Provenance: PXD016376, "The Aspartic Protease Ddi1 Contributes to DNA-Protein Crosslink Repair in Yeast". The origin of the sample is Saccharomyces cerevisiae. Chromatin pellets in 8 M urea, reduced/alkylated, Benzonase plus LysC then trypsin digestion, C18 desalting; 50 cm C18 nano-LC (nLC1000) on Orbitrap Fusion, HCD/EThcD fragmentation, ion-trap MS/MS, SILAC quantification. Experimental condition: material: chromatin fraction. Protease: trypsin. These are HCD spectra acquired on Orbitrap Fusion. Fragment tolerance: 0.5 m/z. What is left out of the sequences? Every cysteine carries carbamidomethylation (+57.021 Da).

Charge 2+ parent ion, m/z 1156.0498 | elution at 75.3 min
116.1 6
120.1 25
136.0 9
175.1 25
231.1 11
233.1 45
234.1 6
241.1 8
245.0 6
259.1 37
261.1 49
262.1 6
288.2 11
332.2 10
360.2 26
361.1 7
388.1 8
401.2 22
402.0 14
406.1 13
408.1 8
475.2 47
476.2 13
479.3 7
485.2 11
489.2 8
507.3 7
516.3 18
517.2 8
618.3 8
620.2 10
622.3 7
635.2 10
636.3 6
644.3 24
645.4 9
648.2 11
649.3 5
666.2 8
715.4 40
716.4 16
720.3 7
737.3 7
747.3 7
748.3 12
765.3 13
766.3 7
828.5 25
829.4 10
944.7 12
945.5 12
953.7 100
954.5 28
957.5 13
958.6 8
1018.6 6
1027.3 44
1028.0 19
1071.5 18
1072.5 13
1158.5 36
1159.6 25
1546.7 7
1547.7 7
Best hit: EEFPYVDCISNELAQDLIR
Confidence: high
PTMs: only the fixed ones | Chemical formula: C101H155N25O35S | Calculated mass: 2310.0838 Da | Precursor error: +0.5 ppm | From protein: Nucleolar protein 56 (NOP56, Q12460) | Position in protein: 111-129 | Species: Saccharomyces cerevisiae | Measured neutral mass: 2310.085 Da | Order not fixed by the main ion series: P4-Y5, D7-I9
Marked peaks: y1 175.1 | y2 288.2 | y3 401.2 | y4 516.3 | y5 644.3 | y6 715.4 | y7 828.5 | y8 957.5 | y9 1071.5 | y10 1158.5 | y13 1546.7 | y16++ 953.7 | y17++ 1027.3 | b2 259.1 | b3 406.1 | b5 666.2 | b6 765.3 | b2-H2O 241.1 | b3-H2O 388.1 | b4-H2O 485.2 | b5-H2O 648.2 | b6-H2O 747.3 | b6-NH3 748.3 | a2 231.1 | a4 475.2 | a6 737.3 | Imm-F 120.1 | Imm-Y 136.0 | y4 iso1 517.2 | y5 iso1 645.4 | b5-H2O iso1 649.3 | y6 iso1 716.4 | b6 iso1 766.3 | y7 iso1 829.4 | y8 iso1 958.6 | y9 iso1 1072.5 | y10 iso1 1159.6 | y13 iso1 1547.7